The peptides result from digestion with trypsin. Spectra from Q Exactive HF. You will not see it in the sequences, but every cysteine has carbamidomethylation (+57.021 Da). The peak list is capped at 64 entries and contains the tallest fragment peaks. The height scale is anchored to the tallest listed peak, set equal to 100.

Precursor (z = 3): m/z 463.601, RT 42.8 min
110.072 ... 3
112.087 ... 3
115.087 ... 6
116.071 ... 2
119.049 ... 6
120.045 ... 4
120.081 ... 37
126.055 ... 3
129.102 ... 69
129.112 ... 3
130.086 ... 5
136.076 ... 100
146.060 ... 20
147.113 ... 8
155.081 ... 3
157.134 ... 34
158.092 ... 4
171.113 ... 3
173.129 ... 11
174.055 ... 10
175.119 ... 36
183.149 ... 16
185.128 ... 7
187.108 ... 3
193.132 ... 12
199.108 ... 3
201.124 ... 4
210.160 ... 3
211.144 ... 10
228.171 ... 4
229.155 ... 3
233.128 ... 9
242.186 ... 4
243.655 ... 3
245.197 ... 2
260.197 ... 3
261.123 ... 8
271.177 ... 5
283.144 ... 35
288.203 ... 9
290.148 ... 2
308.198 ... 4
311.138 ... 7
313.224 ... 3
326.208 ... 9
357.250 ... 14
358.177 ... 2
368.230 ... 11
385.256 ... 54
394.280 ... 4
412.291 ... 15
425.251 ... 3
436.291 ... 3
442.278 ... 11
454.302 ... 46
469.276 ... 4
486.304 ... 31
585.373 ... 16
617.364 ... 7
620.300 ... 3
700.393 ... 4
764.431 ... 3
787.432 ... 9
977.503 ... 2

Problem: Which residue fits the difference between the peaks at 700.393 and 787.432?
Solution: The match is serine (S): gap 87.039, residue mass 87.032.

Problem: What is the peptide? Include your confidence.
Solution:
- ALKVW(kyn)SDVTPLR (very likely, 90%)

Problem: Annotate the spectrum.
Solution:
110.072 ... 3 n/a
112.087 ... 3 imm. R-17
115.087 ... 6 n/a
116.071 ... 2 n/a
119.049 ... 6 n/a
120.045 ... 4 n/a
120.081 ... 37 n/a
126.055 ... 3 n/a
129.102 ... 69 n/a
129.112 ... 3 imm. R
130.086 ... 5 n/a
136.076 ... 100 n/a
146.060 ... 20 n/a
147.113 ... 8 n/a
155.081 ... 3 n/a
157.134 ... 34 a2
158.092 ... 4 y1-17
171.113 ... 3 n/a
173.129 ... 11 n/a
174.055 ... 10 n/a
175.119 ... 36 y1
183.149 ... 16 n/a
185.128 ... 7 b2
187.108 ... 3 n/a
193.132 ... 12 y3(2+)
199.108 ... 3 n/a
201.124 ... 4 n/a
210.160 ... 3 n/a
211.144 ... 10 n/a
228.171 ... 4 n/a
229.155 ... 3 n/a
233.128 ... 9 n/a
242.186 ... 4 n/a
243.655 ... 3 y4(2+)
245.197 ... 2 n/a
260.197 ... 3 n/a
261.123 ... 8 n/a
271.177 ... 5 y2-17
283.144 ... 35 n/a
288.203 ... 9 y2
290.148 ... 2 n/a
308.198 ... 4 n/a
311.138 ... 7 n/a
313.224 ... 3 b3
326.208 ... 9 n/a
357.250 ... 14 n/a
358.177 ... 2 n/a
368.230 ... 11 y3-17
385.256 ... 54 y3
394.280 ... 4 b4-18
412.291 ... 15 b4
425.251 ... 3 n/a
436.291 ... 3 n/a
442.278 ... 11 n/a
454.302 ... 46 n/a
469.276 ... 4 y4-17
486.304 ... 31 y4
585.373 ... 16 y5
617.364 ... 7 n/a
620.300 ... 3 n/a
700.393 ... 4 y6
764.431 ... 3 n/a
787.432 ... 9 y7
977.503 ... 2 y8

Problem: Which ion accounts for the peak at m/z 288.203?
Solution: At m/z 288.203 the ion is y2, which denotes the last 2 residues (LR), charge 1+.

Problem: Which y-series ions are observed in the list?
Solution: y1, y2, y3, y4, y5, y6, y7 and y8.

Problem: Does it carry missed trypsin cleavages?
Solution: 1 in total, after K3.